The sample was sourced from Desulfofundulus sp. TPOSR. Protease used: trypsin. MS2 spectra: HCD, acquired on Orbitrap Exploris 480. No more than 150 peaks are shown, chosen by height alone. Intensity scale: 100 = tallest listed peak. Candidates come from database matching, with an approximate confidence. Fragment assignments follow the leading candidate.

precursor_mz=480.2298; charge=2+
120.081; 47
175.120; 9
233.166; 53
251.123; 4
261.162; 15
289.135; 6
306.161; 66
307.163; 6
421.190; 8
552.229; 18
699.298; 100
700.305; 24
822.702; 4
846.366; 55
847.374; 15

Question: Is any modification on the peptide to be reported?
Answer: No.

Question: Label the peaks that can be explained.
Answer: 175.12: y1, 306.16: y2, 421.19: y3, 552.23: y4, 699.30: y5, 846.37: y6, 261.16: b2, 289.14: y2-17, 233.17: a2, 120.08: imm(F), 307.16: y2 iso1, 700.31: y5 iso1, 847.37: y6 iso1

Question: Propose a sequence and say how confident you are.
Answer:
  IFFMDMR (0.99)